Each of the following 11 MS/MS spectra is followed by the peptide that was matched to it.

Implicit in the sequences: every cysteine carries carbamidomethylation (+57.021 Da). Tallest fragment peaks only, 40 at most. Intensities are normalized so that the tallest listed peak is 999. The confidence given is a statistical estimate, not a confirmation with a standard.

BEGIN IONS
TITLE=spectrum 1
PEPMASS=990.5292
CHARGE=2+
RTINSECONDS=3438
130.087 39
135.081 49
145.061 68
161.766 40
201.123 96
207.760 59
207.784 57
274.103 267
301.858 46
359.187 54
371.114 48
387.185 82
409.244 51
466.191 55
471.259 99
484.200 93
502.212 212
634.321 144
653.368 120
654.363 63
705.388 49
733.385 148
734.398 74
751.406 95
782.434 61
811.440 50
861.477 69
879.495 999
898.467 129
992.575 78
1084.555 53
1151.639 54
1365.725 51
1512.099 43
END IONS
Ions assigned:
130.087  y1-17
145.061  b2
274.103  b3
387.185  b4
409.244  y3
471.259  internal IPPY
484.200  b5-18
502.212  b5
634.321  internal PPYLY
733.385  internal PPYLYV
782.434  y6
879.495  y7
992.575  y8
1365.725  y12
Top hit: SGEIDITNSAIPPYLYVK (prob. 90%)
Molecular formula: C91H142N20O29 | Calculated mass: 1979.0252 Da | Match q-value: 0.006 | Precursor neutral mass: 1979.044 Da

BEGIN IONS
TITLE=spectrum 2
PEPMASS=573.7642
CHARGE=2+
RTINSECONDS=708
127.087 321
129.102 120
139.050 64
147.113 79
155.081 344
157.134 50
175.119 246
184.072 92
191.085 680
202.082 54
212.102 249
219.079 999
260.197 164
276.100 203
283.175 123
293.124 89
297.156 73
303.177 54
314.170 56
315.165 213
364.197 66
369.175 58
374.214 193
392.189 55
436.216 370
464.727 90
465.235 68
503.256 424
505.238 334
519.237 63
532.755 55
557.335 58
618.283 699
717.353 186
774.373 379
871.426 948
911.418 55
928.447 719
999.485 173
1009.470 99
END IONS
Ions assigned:
155.081  b2-64
175.119  y1
191.085  a2
212.102  b3-64
219.079  b2
276.100  b3
303.177  y2
369.175  internal PGVD
374.214  y3
436.216  y8(2+)
464.727  y9(2+)
503.256  y4
618.283  y5
717.353  y6
774.373  y7
871.426  y8
911.418  y9-17
928.447  y9
999.485  y10
Top hit: M(+15.99)AGPGVDEAQR (prob. 99%)
Molecular formula: C45H75N15O18S | Calculated mass: 1145.5135 Da | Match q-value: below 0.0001 | Precursor neutral mass: 1145.514 Da

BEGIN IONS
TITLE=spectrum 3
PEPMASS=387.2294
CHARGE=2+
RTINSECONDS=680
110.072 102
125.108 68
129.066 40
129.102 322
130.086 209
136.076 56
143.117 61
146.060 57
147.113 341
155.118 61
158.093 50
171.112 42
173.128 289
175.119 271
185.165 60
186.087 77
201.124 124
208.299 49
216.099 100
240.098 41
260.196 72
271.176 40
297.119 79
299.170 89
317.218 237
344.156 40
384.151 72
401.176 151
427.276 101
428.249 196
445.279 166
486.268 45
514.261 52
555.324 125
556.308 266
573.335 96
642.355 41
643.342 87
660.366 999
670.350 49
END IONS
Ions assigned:
129.102  y1-18
130.086  y1-17
143.117  internal GL-28
147.113  y1
158.093  internal QG-28
171.112  internal GL
173.128  a2
186.087  internal QG
201.124  b2
216.099  internal SQ
260.196  y2
299.170  internal QGL
317.218  y3
344.156  internal SQQ
401.176  internal SQQG
428.249  y4-17
445.279  y4
486.268  a5
514.261  b5
556.308  y5-17
573.335  y5
642.355  y6-18
643.342  y6-17
660.366  y6
Top hit: LSQQGLK (prob. 99%)
Molecular formula: C33H60N10O11 | Calculated mass: 772.4443 Da | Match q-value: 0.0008 | Precursor neutral mass: 772.444 Da

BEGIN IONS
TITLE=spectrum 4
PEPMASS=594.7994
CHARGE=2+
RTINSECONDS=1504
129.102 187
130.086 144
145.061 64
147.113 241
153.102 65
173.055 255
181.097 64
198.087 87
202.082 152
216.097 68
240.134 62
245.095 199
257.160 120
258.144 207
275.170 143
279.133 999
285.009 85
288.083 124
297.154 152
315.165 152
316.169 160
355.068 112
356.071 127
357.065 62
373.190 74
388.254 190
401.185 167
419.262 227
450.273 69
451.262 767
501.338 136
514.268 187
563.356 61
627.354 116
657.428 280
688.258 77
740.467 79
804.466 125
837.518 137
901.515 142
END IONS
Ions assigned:
129.102  y1-18
130.086  y1-17
145.061  a2
147.113  y1
173.055  b2
245.095  internal PM(+15.99)
257.160  y2-18
258.144  y2-17
275.170  y2
288.083  b3
388.254  y3
401.185  internal PM(+15.99)GV
419.262  y8-64(2+)
451.262  y8(2+)
501.338  y4
514.268  internal PM(+15.99)GVI
627.354  internal PM(+15.99)GVII
657.428  y6
688.258  b7
740.467  y7-64
804.466  y7
837.518  y8-64
901.515  y8
Top hit: DGDPM(+15.99)GVIIQK (prob. 99%)
Molecular formula: C50H85N13O18S | Calculated mass: 1187.5856 Da | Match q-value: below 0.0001 | Precursor neutral mass: 1187.584 Da

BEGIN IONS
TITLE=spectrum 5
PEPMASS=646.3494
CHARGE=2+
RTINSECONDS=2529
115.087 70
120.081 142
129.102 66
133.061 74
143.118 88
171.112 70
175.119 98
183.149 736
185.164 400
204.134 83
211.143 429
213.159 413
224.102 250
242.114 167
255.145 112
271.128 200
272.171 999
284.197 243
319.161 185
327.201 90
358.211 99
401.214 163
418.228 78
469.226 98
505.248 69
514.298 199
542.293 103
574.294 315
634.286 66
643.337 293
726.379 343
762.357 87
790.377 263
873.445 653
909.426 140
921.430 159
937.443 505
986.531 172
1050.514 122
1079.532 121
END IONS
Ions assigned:
120.081  imm. F
129.102  y1-18
185.164  a2
204.134  y2
213.159  b2
284.197  b3
319.161  y3
418.228  y4
762.357  y7
909.426  y8
1079.532  y10
Top hit: VLAVFDTQVDGK (prob. 99%)
Molecular formula: C58H94N14O19 | Calculated mass: 1290.6820 Da | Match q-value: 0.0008 | Precursor neutral mass: 1290.684 Da

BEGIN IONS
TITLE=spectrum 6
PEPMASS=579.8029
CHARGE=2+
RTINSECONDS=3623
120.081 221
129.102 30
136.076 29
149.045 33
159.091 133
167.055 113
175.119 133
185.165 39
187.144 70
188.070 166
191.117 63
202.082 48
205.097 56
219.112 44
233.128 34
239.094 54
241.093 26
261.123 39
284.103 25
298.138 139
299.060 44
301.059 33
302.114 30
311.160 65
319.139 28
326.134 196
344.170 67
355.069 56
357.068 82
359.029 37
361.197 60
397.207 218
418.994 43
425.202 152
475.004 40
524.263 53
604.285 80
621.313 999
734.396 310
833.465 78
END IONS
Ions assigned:
136.076  imm. Y
159.091  imm. W
175.119  y1
233.128  internal PY-28
261.123  internal PY
298.138  a3
311.160  y4(2+)
326.134  b3
344.170  y2-17
361.197  y2
397.207  a4
425.202  b4
524.263  y3
604.285  y4-17
621.313  y4
734.396  y5
833.465  y6
Top hit: (-17.03)-QDVVLPYWR (prob. 99%)
Molecular formula: C56H79N13O14 | Calculated mass: 1157.5869 Da | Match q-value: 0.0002 | Precursor neutral mass: 1157.591 Da

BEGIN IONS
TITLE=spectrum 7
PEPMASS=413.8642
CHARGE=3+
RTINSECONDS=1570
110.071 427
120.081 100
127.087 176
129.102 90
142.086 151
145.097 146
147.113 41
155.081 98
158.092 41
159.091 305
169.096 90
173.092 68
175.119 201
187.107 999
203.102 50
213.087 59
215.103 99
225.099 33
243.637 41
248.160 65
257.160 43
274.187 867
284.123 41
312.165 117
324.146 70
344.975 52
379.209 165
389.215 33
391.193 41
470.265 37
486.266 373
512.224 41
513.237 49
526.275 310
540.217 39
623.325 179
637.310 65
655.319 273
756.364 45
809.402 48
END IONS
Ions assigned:
110.071  imm. H
158.092  y1-17
159.091  imm. W
175.119  y1
187.107  a2
213.087  internal PD
215.103  b2
243.637  y4(2+)
257.160  y2-17
274.187  y2
312.165  y5(2+)
324.146  internal WH
389.215  y3
486.266  y4
513.237  y8(2+)
540.217  internal DTWH
623.325  y5
809.402  y6
Top hit: DVDTWHPDVR (prob. 99%)
Molecular formula: C54H78N16O18 | Calculated mass: 1238.5680 Da | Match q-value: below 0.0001 | Precursor neutral mass: 1238.571 Da

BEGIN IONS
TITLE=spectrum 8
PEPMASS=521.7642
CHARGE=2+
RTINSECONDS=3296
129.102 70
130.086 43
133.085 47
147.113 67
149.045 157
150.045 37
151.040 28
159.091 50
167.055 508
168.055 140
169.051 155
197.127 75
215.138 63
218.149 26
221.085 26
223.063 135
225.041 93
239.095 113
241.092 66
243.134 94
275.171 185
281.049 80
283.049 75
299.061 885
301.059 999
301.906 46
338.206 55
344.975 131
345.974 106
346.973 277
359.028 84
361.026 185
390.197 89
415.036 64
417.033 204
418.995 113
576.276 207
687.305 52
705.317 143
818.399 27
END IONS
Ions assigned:
129.102  y1-18
130.086  y1-17
147.113  y1
159.091  imm. W
197.127  a2
218.149  y2
275.171  y3
338.206  b3
390.197  y4
576.276  y5
687.305  y6-18
705.317  y6
818.399  y7
Top hit: (-17.03)-QLLEWDGAK (prob. 99%)
Molecular formula: C48H71N11O15 | Calculated mass: 1041.5131 Da | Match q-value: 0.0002 | Precursor neutral mass: 1041.514 Da

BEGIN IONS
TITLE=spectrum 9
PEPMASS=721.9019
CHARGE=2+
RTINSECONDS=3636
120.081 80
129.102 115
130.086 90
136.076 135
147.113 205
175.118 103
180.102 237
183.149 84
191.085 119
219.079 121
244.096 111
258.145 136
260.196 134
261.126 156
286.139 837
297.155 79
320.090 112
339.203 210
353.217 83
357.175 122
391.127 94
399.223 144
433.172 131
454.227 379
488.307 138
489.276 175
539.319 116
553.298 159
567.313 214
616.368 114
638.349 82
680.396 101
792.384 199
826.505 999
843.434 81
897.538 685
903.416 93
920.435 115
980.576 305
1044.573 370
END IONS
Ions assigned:
129.102  y1-18
130.086  y1-17
147.113  y1
191.085  internal M(+15.99)A-28
219.079  internal M(+15.99)A
258.145  a3
260.196  y2
261.126  internal LM(+15.99)
286.139  b3
339.203  internal PLQ
357.175  internal LQD
399.223  b4
454.227  internal PLQD
488.307  y4
553.298  b6-64
567.313  internal PLQDI
616.368  y5
680.396  internal PLQDIL
826.505  y7
897.538  y8
980.576  y9-64
1044.573  y9
Top hit: GDLLM(+15.99)APLQDILK (prob. 99%)
Molecular formula: C64H111N15O20S | Calculated mass: 1441.7851 Da | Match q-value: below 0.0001 | Precursor neutral mass: 1441.789 Da

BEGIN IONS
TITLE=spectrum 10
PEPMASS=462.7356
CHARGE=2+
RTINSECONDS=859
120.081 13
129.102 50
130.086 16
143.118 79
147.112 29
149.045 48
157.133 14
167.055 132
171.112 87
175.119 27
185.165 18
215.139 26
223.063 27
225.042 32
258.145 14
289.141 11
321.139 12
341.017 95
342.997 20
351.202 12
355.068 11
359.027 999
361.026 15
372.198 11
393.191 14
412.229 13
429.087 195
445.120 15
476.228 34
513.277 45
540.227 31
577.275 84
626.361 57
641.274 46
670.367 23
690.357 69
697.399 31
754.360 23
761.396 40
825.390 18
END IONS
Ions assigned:
143.118  a2
171.112  b2
175.119  y1
289.141  y5-64(2+)
321.139  y5(2+)
393.191  y3
476.228  y4-64
540.227  y4
577.275  y5-64
641.274  y5
690.357  y6-64
754.360  y6
761.396  y7-64
825.390  y7
Top hit: VALTM(+15.99)AM(+15.99)R (prob. 90%)
Molecular formula: C37H69N11O12S2 | Calculated mass: 923.4569 Da | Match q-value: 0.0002 | Precursor neutral mass: 923.457 Da

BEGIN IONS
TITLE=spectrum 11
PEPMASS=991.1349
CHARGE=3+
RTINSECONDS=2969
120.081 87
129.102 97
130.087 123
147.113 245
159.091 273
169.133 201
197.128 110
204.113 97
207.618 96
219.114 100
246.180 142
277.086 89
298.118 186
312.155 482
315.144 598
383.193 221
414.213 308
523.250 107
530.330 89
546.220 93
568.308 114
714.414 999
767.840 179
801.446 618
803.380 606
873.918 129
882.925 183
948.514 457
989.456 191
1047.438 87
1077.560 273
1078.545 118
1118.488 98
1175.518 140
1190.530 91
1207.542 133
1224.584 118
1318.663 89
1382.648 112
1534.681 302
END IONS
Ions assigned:
120.081  imm. F
129.102  y1-18
130.087  y1-17
147.113  y1
159.091  imm. W
169.133  internal PV-28
197.128  internal PV
246.180  y2
277.086  internal M(+15.99)E
298.118  b2-17
312.155  internal PVD
315.144  b2
383.193  internal APVD
414.213  b3
530.330  y5
568.308  internal PSGNLV
714.414  y7
801.446  y8
873.918  y17-18(2+)
882.925  y17(2+)
948.514  y9
1077.560  y10
1118.488  b10-18
1207.542  b11
1224.584  y11
1318.663  y13-64
1382.648  y13
Top hit: WQVYTQDGSAAPVDAGTM(+15.99)EFSPSGNLVK (prob. 90%)
Molecular formula: C130H195N33O45S | Calculated mass: 2970.3706 Da | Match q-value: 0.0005 | Precursor neutral mass: 2970.383 Da

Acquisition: The protease used was trypsin. The instrument was Q Exactive, and the fragmentation method was HCD.